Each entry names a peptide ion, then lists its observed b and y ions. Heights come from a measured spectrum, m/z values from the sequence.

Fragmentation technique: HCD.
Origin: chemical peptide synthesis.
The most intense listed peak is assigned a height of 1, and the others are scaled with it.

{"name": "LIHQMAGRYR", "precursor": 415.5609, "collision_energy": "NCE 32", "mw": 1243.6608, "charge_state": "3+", "peak_list": [[175.12,0.11,"y1"],[227.18,0.02,"b2"],[311.67,0.03,"y5++"],[338.18,0.05,"y2"],[364.23,0.04,"b3"],[377.19,0.19,"y6++"],[441.22,0.66,"y7++"],[509.75,1.00,"y8++"],[551.30,0.02,"y4"],[566.30,0.18,"y9++"],[622.34,0.05,"y5"],[753.38,0.08,"y6"],[881.44,0.05,"y7"]]}

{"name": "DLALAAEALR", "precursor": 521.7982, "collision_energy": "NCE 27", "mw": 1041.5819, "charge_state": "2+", "peak_list": [[175.12,0.04,"y1"],[229.12,0.64,"b2"],[288.20,0.03,"y2"],[300.16,0.77,"b3"],[315.68,0.01,"y6++"],[359.24,0.07,"y3"],[372.22,0.03,"y7++"],[407.74,0.02,"y8++"],[413.24,0.14,"b4"],[484.28,0.07,"b5"],[488.28,0.14,"y4"],[555.31,0.02,"b6"],[559.32,0.51,"y5"],[630.36,1.00,"y6"],[743.44,0.52,"y7"],[814.48,0.47,"y8"]]}

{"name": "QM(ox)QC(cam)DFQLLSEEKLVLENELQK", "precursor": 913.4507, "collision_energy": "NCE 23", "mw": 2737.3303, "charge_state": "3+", "peak_list": [[276.10,0.25,"b2"],[760.38,0.25,"y6"],[779.92,1.00,"y13++"],[836.46,0.50,"y14++"],[873.47,0.75,"y7"],[893.00,0.50,"y15++"],[957.03,0.50,"y16++"],[972.54,0.25,"y8"],[1030.57,0.50,"y17++"],[1085.62,0.25,"y9"],[1088.08,0.75,"y18++"],[1168.10,0.75,"y19++"],[1232.13,0.75,"y20++"]]}